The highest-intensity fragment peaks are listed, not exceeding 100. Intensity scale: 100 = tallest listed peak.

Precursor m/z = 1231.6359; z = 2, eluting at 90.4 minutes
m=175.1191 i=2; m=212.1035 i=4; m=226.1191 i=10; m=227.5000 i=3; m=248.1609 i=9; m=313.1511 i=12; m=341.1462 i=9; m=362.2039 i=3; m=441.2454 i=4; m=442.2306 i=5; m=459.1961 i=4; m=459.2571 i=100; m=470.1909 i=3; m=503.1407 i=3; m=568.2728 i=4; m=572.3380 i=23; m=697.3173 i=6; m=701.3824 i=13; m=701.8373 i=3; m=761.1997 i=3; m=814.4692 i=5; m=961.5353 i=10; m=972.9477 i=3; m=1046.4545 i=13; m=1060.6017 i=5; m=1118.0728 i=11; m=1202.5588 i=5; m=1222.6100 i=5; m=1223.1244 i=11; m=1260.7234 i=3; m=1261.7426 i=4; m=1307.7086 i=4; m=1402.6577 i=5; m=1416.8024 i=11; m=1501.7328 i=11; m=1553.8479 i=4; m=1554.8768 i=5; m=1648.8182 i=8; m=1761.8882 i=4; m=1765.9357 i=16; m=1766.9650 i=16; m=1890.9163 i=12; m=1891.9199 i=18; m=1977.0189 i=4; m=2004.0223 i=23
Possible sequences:
  VGAPQDEPDHGVTVVFIELPNTK [99%]
Mods: none | Theoretical neutral mass: 2461.2489 Da | Precursor error: +3.4 ppm | Matched intensity: 88% | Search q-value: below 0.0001 | Source protein: methylmalonyl-CoA epimerase (Pden_2178, A1B426) | Taxon: Paracoccus denitrificans | Precursor neutral mass: 2461.257 Da
Fragment matches: y2 = 248.1609 | y3 = 362.2039 | y4 = 459.2571 | y5 = 572.3380 | y6 = 701.3824 | y7 = 814.4692 | y8 = 961.5353 | y9 = 1060.6017 | y11 = 1260.7234 | y13 = 1416.8024 | y14 = 1553.8479 | y16 = 1765.9357 | y20^2 = 1118.0728 | b6 = 568.2728 | b7 = 697.3173 | b10 = 1046.4545 | b12 = 1202.5588 | b14 = 1402.6577 | b14^2 = 701.8373 | b15 = 1501.7328 | b16 = 1648.8182 | b17 = 1761.8882 | b18 = 1890.9163 | b19 = 2004.0223 | y4-H2O = 441.2454 | y4-NH3 = 442.2306 | precursor-H2O^2 = 1222.6100 | precursor-NH3^2 = 1223.1244 | internal PN = 212.1035 | internal PQ = 226.1191 | internal PNT = 313.1511 | internal PQD = 341.1462 | internal PQDE = 470.1909 | b18+i = 1891.9199

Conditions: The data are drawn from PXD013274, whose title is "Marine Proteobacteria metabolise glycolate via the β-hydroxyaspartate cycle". Source species: Paracoccus denitrificans PD1222. Mid-exponential cells in minimal medium with succinate or glycolate; SDS lysis with heat and sonication, TCEP reduction, iodoacetamide alkylation, SP3 cleanup, trypsin digestion, C18 desalting; LC-MS/MS on Q Exactive. Sample conditions: strain: PD1222; material: cells; time: mid-exponential phase; extract: SDS lysate, tryptic peptides (SP3). The proteins had been digested by trypsin. The instrument in this experiment was Q Exactive.